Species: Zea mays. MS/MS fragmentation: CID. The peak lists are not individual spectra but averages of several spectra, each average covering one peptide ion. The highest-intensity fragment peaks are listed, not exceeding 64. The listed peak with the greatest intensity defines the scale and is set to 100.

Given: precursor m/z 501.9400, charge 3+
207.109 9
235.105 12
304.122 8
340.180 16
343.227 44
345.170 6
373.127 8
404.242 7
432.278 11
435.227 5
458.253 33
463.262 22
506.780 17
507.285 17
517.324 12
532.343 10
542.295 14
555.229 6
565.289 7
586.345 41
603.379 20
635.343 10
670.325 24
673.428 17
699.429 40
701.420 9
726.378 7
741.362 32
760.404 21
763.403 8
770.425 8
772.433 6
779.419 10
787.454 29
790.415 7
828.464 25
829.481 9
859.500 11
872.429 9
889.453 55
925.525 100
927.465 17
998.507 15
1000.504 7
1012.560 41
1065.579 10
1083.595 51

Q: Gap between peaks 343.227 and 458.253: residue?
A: The gap amounts to 115.026; the matching residue is aspartate (D) at residue mass 115.027.

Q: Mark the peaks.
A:
y3+ 343.227
y4+ 458.253
y5+ 586.345
y6+ 699.429
y7+ 828.464
y8+ 925.525
y8++ 463.262
y9+ 1012.560
y9++ 506.780
y10+ 1083.595
y10++ 542.295
y12++ 635.343
b2+ 235.105
y10-H2O+ 1065.579
b3-H2O+ 304.122
b13-H2O++ 670.325
a2+ 207.109
int. PEI 340.180
int. SVAS 345.170
y9++ M+1 507.285
y7+ M+1 829.481

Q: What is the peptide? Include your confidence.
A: YASVASPEIKDPVK, firm